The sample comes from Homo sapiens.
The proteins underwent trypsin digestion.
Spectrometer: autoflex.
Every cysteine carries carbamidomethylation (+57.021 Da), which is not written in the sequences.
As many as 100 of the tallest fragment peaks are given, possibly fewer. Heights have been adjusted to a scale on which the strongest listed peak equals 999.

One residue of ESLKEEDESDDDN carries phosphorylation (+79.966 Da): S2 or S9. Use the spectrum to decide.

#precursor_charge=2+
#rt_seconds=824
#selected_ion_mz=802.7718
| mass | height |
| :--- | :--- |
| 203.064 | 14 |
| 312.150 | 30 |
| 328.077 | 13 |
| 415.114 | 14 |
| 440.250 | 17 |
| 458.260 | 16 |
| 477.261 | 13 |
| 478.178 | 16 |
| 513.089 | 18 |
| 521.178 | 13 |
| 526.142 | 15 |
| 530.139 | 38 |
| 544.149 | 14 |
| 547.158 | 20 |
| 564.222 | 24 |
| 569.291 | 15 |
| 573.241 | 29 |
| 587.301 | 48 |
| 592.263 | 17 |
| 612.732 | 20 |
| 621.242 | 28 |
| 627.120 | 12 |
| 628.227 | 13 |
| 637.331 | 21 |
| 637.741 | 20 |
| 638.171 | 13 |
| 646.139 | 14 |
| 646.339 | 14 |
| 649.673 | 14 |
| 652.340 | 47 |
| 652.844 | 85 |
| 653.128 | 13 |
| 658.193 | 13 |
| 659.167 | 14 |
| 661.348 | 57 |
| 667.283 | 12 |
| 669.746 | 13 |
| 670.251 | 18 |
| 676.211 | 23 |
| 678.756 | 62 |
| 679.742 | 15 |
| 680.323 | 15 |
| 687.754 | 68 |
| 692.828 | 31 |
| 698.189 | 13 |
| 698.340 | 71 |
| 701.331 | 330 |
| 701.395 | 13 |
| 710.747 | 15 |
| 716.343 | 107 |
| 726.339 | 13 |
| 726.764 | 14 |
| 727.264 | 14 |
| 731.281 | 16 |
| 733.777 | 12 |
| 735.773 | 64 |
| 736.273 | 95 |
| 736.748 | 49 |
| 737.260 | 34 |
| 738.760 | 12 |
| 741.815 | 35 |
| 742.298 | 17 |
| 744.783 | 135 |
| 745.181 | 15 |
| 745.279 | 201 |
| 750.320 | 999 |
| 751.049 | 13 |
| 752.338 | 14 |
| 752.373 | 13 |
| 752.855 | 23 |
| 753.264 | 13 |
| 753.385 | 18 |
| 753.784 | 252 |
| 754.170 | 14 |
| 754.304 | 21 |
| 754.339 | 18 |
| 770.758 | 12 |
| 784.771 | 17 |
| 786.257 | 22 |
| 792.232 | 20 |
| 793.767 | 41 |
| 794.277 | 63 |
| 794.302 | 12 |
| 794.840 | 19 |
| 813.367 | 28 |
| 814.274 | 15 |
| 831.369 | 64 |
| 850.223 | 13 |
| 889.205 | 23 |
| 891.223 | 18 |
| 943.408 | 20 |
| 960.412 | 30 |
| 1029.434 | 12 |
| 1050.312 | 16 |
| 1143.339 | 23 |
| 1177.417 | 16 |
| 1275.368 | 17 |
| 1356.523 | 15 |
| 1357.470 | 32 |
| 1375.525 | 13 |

S9 bears the modification, and the peptide is ESLKEEDES(+79.97)DDDN. When tested against b5 at 587.301, b6 at 716.343 and b7 at 831.369, the placement at S9 holds and the placement at S2 does not.

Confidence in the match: 0.99
What each peak is:
  889.21 y7
  458.26 b4
  587.30 b5
  716.34 b6
  831.37 b7
  960.41 b8
  1357.47 b11
  736.75 b12++
  547.16 y5-H3PO4
  1177.42 y10-H3PO4
  312.15 b3-H2O
  440.25 b4-H2O
  569.29 b5-H2O
  698.34 b6-H2O
  813.37 b7-H2O
  1029.43 b9-H3PO4
  687.75 b12-H3PO4++
  753.78 parent-H3PO4++
  793.77 parent-H2O++